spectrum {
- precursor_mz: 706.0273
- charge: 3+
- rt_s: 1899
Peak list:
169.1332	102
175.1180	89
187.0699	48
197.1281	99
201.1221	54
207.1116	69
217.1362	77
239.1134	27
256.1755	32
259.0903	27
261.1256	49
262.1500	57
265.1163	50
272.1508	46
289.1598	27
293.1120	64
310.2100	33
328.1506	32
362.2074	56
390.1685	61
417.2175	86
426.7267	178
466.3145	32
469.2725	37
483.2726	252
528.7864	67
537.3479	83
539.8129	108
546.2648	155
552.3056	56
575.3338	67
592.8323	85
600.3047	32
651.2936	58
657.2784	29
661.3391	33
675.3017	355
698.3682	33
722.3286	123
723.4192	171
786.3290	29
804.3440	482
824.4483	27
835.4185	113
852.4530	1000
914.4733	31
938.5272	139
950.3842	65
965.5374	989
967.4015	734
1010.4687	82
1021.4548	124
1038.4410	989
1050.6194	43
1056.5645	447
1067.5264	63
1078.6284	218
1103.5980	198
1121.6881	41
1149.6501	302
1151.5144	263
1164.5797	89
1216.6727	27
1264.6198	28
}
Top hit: RVPLAGEELIAYEEEQNR, probability 99%
Formula: C91H146N26O32 | Error: +0.2 ppm | Neutral mass: 2115.060 Da
Peak identities:
  175.1180 y(1)
  289.1598 y(2)
  417.2175 y(3)
  546.2648 y(4)
  675.3017 y(5)
  804.3440 y(6)
  967.4015 y(7)
  1038.4410 y(8)
  1151.5144 y(9)
  1264.6198 y(10)
  256.1755 b(2)
  466.3145 b(4)
  537.3479 b(5)
  723.4192 b(7)
  362.2074 b(7)++
  852.4530 b(8)
  426.7267 b(8)++
  965.5374 b(9)
  483.2726 b(9)++
  1078.6284 b(10)
  539.8129 b(10)++
  1149.6501 b(11)
  575.3338 b(11)++
  265.1163 y(4)-NH3++
  786.3290 y(6)-H2O
  950.3842 y(7)-NH3
  835.4185 b(8)-NH3
  1050.6194 a(10)
  169.1332 VP-CO internal
  187.0699 GE internal
  197.1281 VP internal
  259.0903 EE internal
  293.1120 YE internal
  310.2100 VPL internal

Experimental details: This sample is of Arabidopsis thaliana origin. Proteins were proteolysed with trypsin.